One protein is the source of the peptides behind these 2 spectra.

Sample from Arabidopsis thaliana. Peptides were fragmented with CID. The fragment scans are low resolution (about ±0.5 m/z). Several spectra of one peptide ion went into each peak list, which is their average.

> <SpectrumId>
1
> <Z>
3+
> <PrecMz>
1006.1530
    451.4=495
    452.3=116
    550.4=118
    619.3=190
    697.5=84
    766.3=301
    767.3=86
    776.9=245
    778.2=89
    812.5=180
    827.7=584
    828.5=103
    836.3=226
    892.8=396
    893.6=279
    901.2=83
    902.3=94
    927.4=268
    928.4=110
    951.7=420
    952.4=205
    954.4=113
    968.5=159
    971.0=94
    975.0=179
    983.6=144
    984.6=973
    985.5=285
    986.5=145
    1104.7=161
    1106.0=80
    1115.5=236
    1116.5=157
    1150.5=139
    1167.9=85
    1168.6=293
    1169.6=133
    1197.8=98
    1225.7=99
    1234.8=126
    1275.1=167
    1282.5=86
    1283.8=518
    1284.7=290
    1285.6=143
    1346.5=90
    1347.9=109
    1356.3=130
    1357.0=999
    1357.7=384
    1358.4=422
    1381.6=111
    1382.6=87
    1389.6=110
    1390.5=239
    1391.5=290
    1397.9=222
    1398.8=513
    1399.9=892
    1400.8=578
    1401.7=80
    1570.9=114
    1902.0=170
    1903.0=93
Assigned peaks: 451.4 = y1 | 550.4 = y2 | 697.5 = y3 | 812.5 = y4 | 927.4 = y5 | 984.6 = y6 | 1115.5 = y7 | 766.3 = b4 | 954.4 = b6 | 1168.6 = b8 | 1570.9 = b12 | 902.3 = b14^2 | 1902.0 = b15 | 951.7 = b15^2 | 1150.5 = b8-H2O | 776.9 = b12-H2O^2 | 827.7 = b13-H2O^2 | 892.8 = b14-H2O^2 | 1283.8 = b21^2 or b9 | 452.3 = y1 M+1 | 767.3 = b4 M+1 | 928.4 = y5 M+1 | 985.5 = y6 M+1 | 1116.5 = y7 M+1 | 1169.6 = b8 M+1 | 1903.0 = b15 M+1
Top candidate: [iTRAQ8plex]-C[Carbamidomethyl]SDVSTTIDSSLTMVMGDDM[Oxidation]VK[iTRAQ8plex]
P(correct): 0.99

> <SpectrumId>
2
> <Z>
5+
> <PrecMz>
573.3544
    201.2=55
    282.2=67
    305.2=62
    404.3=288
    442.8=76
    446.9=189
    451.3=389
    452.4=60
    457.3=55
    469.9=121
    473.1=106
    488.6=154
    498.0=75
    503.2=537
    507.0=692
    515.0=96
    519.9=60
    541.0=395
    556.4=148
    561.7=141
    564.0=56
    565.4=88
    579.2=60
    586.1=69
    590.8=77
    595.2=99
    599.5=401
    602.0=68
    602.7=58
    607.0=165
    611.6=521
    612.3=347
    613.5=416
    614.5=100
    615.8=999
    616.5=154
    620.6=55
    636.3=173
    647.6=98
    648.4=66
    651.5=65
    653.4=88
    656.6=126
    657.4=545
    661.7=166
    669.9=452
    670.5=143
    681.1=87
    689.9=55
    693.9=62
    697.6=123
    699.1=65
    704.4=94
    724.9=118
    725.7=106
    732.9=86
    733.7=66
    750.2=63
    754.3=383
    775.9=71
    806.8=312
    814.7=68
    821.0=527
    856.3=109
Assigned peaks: 451.3 = y1 | 507.0 = y3^2 | 613.5 = y5^2 | 669.9 = y6^2 | 404.3 = b1 | 599.5 = b9^2 | 704.4 = b11-H2O^2 | 556.4 = y4^2 or y9^3 | 452.4 = y1 M+1
Top candidate: [iTRAQ8plex]-VPTPNVSVVDLVINVEK[iTRAQ8plex]K[iTRAQ8plex]
P(correct): 0.99

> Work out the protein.
Glyceraldehyde-3-phosphate dehydrogenase GAPB, chloroplastic (GAPB, P25857).

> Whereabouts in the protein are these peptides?
VPTPNVSVVDLVINVEKK (317-334), CSDVSTTIDSSLTMVMGDDMVK (371-392).

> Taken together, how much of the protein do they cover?
Out of 447 residues, 40; that is 9%.